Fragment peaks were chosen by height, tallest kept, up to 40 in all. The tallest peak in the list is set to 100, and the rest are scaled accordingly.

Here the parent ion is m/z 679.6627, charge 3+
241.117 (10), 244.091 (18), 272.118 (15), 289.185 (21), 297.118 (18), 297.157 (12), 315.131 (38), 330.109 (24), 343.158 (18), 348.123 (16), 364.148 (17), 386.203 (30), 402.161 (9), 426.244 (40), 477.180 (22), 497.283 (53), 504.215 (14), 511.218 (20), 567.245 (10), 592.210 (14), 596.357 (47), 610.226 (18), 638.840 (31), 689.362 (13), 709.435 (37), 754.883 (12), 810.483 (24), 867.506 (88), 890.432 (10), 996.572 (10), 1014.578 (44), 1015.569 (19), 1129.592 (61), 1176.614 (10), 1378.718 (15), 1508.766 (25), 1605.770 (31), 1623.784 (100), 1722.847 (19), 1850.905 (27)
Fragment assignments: 244.091: internal-DAG; 289.185: y3; 297.118: b4-H2O; 315.131: b4; 330.109: internal-DMT-H2O; 343.158: internal-DAGV; 348.123: internal-DMT; 364.148: internal-TFD; 426.244: y4; 497.283: y5; 511.218: b6-H2O; 596.357: y6; 638.840: y12++; 689.362: y13++; 709.435: y7; 754.883: y14++; 810.483: y8; 867.506: y9; 890.432: y17++; 996.572: y10-H2O; 1014.578: y10; 1129.592: y11; 1508.766: y14; 1605.770: y15-H2O; 1623.784: y15; 1722.847: y16; 1850.905: y18
Plausible peptides:
#1 ADAGVDMTFDFGTLVAHAAK	99%
PTMs: none | Elemental formula: C90H137N23O29S | Mass error: -0.5 ppm

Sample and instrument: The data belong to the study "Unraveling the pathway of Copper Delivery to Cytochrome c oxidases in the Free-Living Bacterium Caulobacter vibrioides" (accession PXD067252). The sample is from Caulobacter vibrioides NA1000. Recorded for this sample: strain: NA1000; material: whole cells. Cleaved with trypsin. The experiment used timsTOF Pro as its mass spectrometer.